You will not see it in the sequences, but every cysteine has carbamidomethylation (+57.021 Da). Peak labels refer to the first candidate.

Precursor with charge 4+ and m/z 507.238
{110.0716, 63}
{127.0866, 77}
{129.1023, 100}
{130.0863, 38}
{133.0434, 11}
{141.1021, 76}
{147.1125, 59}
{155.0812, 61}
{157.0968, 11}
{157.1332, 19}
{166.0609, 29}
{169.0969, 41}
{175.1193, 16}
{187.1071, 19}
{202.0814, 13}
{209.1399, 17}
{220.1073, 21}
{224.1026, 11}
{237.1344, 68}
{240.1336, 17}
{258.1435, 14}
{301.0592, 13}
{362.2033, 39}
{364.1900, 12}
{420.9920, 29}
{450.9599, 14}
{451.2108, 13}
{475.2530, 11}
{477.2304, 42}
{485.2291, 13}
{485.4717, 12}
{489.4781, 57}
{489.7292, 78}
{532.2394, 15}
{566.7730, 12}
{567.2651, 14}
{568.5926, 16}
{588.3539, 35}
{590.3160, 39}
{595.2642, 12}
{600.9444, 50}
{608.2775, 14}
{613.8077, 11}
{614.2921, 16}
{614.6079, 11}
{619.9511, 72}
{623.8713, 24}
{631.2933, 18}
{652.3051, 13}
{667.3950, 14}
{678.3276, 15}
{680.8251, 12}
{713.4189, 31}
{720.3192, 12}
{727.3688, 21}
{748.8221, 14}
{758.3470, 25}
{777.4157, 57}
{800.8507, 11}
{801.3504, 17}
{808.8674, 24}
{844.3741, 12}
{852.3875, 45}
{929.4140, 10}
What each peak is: 147.11 = y1, 362.20 = y3, 477.23 = y4, 590.32 = y5, 727.37 = y6, 364.19 = y6++, 613.81 = y10++, 678.33 = y11++, 758.35 = y12++, 808.87 = y13++, 852.39 = y14++, 568.59 = y14+++, 600.94 = y15+++, 450.96 = y15++++, 929.41 = y16++, 619.95 = y16+++, 652.31 = y17+++, 489.48 = y17++++, 169.10 = b2, 129.10 = y1-H2O, 130.09 = y1-NH3, 258.14 = y2-NH3, 141.10 = a2, 127.09 = PG-CO internal, 155.08 = PG internal, 110.07 = immonium H, 133.04 = immonium C(cam), 451.21 = y15++++ isotope, 489.73 = y17++++ isotope
Matches:
#1 APGPSTCQ(+0.98)KENQHLDSQK	50%
#2 APGPSTCQKEN(+0.98)QHLDSQK	30%
#3 APGPSTCQKENQ(+0.98)HLDSQK	20%
Protein: A-kinase anchor protein 4 (AKAP4, Q5JQC9); Position in protein: 606-623; Organism: Homo sapiens

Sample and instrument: The sample was prepared from Homo sapiens. Experimental condition: material: ejaculated spermatozoa. The peptides come from proteins digested with trypsin. Fragmentation by HCD.